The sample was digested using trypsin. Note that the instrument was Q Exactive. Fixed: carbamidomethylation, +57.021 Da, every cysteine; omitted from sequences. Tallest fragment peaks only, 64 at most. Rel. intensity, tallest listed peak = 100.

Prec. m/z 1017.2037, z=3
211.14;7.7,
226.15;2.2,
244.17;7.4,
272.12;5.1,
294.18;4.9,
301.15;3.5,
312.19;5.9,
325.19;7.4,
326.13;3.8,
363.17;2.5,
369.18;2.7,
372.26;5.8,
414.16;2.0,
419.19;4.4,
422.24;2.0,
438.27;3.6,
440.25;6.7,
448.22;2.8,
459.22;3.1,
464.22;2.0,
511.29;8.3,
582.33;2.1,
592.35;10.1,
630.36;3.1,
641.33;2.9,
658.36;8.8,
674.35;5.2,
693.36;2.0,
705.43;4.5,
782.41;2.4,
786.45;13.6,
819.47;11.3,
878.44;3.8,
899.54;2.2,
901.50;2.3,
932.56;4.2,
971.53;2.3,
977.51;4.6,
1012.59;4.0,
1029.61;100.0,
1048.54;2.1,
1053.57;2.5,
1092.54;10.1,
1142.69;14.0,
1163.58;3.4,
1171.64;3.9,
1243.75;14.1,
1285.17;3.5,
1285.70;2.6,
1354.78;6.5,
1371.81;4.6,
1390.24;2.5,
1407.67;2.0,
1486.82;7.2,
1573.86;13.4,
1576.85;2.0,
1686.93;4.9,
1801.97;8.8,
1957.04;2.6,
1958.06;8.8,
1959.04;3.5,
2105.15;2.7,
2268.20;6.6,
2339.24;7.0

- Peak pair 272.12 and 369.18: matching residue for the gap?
  Difference 97.06, in line with proline (P) (residue mass 97.05).

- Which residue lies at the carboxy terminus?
  The residue is lysine (K).

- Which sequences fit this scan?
  AEAPLTQAYFGVDLSDQTLPINLGYKPK, probability 0.99

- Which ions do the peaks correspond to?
  211.14 -> internal-PL; 226.15 -> y2-18; 244.17 -> y2; 272.12 -> b3; 294.18 -> internal-PLT-18; 301.15 -> internal-TQA; 312.19 -> internal-PLT; 325.19 -> internal-PIN; 363.17 -> internal-QAY; 369.18 -> b4; 372.26 -> y3; 419.19 -> internal-FGVD; 438.27 -> internal-LPIN; 440.25 -> internal-PLTQ; 448.22 -> internal-NLGY; 464.22 -> internal-TQAY; 511.29 -> internal-PLTQA; 592.35 -> y5; 658.36 -> internal-PINLGY; 674.35 -> internal-PLTQAY; 693.36 -> b7-18; 705.43 -> y6; 782.41 -> b8; 819.47 -> y7; 901.50 -> y16^2; 932.56 -> y8; 1012.59 -> y9-17; 1029.61 -> y9; 1092.54 -> b10; 1142.69 -> y10; 1243.75 -> y11; 1354.78 -> y12-17; 1371.81 -> y12; 1486.82 -> y13; 1573.86 -> y14; 1686.93 -> y15; 1801.97 -> y16; 1958.06 -> y18; 2268.20 -> y20; 2339.24 -> y21